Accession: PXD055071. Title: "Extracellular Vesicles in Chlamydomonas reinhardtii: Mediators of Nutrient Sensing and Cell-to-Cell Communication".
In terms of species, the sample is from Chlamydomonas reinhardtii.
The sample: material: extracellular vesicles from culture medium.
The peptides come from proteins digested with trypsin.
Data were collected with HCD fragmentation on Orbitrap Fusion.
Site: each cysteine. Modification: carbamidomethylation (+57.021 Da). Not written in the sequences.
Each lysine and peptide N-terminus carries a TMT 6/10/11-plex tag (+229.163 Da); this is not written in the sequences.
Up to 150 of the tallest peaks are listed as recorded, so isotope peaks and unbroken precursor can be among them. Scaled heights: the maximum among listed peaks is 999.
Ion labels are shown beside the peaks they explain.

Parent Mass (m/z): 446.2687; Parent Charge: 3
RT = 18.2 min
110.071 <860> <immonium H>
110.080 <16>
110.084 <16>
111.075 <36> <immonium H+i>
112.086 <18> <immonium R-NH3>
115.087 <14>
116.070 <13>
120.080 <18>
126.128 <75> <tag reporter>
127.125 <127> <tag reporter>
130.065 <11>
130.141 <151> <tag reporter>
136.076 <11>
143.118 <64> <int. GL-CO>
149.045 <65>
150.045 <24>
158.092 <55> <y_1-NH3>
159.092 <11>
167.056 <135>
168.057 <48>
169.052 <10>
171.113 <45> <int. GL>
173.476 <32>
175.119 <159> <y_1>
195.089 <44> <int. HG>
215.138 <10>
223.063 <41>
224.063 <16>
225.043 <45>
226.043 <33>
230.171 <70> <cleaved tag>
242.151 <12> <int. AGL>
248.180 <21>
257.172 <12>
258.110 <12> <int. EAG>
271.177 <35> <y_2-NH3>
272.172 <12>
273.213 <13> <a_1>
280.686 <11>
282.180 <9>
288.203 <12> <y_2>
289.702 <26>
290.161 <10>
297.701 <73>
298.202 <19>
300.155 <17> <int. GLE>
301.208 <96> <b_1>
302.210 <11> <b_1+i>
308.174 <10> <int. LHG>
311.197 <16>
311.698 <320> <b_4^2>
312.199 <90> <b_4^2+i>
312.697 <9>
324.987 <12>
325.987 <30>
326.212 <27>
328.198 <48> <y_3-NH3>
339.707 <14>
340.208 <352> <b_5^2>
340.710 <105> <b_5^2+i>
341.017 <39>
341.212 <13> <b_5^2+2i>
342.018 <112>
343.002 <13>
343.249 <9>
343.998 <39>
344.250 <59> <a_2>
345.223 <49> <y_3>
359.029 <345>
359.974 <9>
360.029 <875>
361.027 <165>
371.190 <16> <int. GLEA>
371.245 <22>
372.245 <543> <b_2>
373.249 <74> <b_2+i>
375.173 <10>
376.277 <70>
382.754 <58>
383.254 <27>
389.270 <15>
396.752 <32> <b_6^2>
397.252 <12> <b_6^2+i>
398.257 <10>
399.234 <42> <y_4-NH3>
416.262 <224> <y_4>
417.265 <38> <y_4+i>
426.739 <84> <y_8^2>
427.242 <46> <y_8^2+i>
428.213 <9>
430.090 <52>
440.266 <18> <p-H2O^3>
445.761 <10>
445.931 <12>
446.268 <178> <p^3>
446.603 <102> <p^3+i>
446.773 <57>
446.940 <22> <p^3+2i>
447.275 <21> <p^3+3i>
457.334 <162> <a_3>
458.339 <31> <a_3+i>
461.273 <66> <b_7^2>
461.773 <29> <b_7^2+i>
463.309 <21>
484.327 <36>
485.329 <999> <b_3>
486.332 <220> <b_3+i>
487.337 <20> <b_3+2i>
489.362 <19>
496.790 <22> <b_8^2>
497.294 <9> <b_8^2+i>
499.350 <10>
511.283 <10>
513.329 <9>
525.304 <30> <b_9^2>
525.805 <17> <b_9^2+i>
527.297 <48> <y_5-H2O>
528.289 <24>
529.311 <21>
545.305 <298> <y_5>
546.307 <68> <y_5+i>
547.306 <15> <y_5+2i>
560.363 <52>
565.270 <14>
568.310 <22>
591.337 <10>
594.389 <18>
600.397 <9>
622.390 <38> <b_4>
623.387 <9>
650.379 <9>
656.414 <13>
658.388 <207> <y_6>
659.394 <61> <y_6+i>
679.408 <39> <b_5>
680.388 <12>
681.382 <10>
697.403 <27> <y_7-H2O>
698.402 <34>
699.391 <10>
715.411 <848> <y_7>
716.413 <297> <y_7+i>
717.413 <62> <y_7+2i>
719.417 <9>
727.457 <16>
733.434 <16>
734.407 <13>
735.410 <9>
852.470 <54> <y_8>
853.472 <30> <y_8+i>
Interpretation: AALHGLEAGLR
Estimated confidence: 0.99
Modifications: only the fixed ones | Molecular formula: C56[13C]4H102N17[15N]O16 | Monoisotopic mass: 1335.7826 Da | Precursor mass error: +1.3 ppm | Intensity explained: 71% | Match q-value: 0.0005 | Organism: Chlamydomonas reinhardtii | Precursor neutral mass: 1335.784 Da